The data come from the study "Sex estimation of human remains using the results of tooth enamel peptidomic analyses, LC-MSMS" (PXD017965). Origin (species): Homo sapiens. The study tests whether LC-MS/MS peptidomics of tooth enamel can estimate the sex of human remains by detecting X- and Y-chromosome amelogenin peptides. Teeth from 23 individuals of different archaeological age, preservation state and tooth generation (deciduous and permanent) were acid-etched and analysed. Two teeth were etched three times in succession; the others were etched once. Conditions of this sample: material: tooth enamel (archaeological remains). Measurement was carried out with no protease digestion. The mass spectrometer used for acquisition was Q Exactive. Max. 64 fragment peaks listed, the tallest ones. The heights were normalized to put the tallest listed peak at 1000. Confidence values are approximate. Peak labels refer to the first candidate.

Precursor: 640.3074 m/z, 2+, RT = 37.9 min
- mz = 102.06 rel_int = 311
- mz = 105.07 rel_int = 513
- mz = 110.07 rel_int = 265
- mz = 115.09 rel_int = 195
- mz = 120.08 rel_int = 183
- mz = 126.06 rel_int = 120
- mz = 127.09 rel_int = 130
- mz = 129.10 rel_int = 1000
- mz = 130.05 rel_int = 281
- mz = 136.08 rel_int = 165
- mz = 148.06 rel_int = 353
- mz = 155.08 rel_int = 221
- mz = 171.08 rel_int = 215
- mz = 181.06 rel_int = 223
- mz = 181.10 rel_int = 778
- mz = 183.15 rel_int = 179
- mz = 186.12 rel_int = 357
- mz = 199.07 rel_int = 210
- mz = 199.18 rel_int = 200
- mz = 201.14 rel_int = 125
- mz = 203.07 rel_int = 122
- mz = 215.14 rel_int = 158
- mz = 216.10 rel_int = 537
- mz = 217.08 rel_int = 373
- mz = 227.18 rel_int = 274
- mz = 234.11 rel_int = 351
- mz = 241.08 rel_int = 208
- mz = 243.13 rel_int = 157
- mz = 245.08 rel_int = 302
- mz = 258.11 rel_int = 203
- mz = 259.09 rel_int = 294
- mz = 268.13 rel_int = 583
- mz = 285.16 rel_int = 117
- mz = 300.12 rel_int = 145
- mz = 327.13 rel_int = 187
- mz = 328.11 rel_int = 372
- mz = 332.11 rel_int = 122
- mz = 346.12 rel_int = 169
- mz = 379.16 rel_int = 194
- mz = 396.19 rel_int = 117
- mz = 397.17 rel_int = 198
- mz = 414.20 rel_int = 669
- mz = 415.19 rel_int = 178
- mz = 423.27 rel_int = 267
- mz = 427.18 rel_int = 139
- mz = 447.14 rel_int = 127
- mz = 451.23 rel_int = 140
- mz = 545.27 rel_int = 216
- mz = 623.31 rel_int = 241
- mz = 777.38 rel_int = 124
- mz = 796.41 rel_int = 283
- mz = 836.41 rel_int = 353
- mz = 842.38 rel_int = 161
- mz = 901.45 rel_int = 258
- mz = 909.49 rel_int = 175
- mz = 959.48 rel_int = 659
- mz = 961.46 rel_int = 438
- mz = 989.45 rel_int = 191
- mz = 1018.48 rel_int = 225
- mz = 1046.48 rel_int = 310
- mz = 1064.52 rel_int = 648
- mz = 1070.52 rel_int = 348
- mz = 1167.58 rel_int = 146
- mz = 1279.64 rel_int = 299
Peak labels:
901.45 → y8
451.23 → y8²⁺
1064.52 → y9 +Y
216.10 → b2 +SQ
379.16 → b3 +Y
842.38 → b7
989.45 → b8 +F
1046.48 → b9 +G
796.41 → y7-H2O
199.07 → b2-NH3
1018.48 → a9
120.08 → imm F
136.08 → imm Y
Candidate: SQYSRYGFGKS
How sure: 0.99
Modifications: none | Precursor error: +0.7 ppm | Intensity explained: 20% | Source protein: Ameloblastin (AMBN, Q9NP70) | Position in protein: 60-70 | Taxon: Homo sapiens | Order not fixed by the main ion series: S1-Q2, S4-G7, K10-S11